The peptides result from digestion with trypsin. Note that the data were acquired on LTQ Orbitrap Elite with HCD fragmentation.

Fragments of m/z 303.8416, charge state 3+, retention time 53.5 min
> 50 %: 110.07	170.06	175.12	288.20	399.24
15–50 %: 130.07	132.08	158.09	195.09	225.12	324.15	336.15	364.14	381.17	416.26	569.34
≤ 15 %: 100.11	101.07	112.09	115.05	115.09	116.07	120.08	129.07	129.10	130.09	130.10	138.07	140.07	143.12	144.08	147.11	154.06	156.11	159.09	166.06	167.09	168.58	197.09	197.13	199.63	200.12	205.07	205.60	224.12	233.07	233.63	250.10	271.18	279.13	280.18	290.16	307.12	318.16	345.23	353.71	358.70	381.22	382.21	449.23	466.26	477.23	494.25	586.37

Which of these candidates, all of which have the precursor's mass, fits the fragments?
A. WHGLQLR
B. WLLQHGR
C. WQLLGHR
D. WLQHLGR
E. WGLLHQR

Answer: A

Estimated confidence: very high
Annotation: y1 (175.12), y2 (288.20), y3 (416.26), y5 (586.37), b2 (324.15), b3 (381.17), b4 (494.25), y1-NH3 (158.09), y2-NH3 (271.18), y3-NH3 (399.24), y3-NH3(2+) (200.12), y5-NH3 (569.34), y6-NH3(2+) (353.71), a4 (466.26), int HG-CO (167.09), int HG (195.09), Imm-Q (101.07), Imm-H (110.07), Imm-R-NH3 (112.09), Imm-W (159.09)